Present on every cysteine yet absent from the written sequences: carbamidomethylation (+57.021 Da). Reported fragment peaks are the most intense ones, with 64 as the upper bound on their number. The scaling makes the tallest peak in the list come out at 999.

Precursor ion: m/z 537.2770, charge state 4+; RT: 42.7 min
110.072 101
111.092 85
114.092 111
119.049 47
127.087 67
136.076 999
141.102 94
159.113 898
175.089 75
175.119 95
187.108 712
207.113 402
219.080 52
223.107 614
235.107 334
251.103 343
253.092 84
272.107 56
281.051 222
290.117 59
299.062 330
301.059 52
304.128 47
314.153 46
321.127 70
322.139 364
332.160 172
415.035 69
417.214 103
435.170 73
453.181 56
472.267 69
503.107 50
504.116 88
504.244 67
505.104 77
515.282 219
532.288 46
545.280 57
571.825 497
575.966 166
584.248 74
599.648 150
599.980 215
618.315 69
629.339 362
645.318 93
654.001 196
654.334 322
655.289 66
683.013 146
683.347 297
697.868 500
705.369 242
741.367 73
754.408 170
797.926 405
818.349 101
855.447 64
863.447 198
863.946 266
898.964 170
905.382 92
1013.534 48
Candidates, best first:
1) VSYAMSLHDLPARPTAFNR - 0.99
Mods: none
Molecular formula: C95H148N28O27S
Calculated monoisotopic mass: 2145.0789 Da
Cleavages seen: 12 of 18
Organism: Homo sapiens
Precursor neutral mass: 2145.079 Da
Identified fragments: 110.072 [imm(H)], 136.076 [imm(Y)], 159.113 [a2], 175.119 [y1], 187.108 [b2], 207.113 [internal YA-CO], 219.080 [internal MS], 223.107 [internal SY-CO], 235.107 [internal YA], 251.103 [internal SY], 253.092 [internal HD], 272.107 [internal AMS-H2O], 290.117 [internal AMS], 304.128 [internal SYA-H2O], 322.139 [internal SYA], 332.160 [b3-H2O], 417.214 [internal PTAF], 453.181 [internal SYAM], 515.282 [y9 2+], 532.288 [y14 3+], 571.825 [y10 2+], 575.966 [y15 3+], 599.648 [y16 3+], 599.980 [y16 3+ 13C], 629.339 [y11 2+], 654.001 [y17 3+], 654.334 [y17 3+ 13C], 683.013 [y18 3+], 683.347 [y18 3+ 13C], 697.868 [y12 2+], 705.369 [y6], 754.408 [y13 2+], 797.926 [y14 2+], 863.447 [y15 2+], 863.946 [y15 2+ 13C], 898.964 [y16 2+]

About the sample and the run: Species of origin: Homo sapiens. The proteins had been digested by trypsin. Tandem mass spectra were obtained by HCD.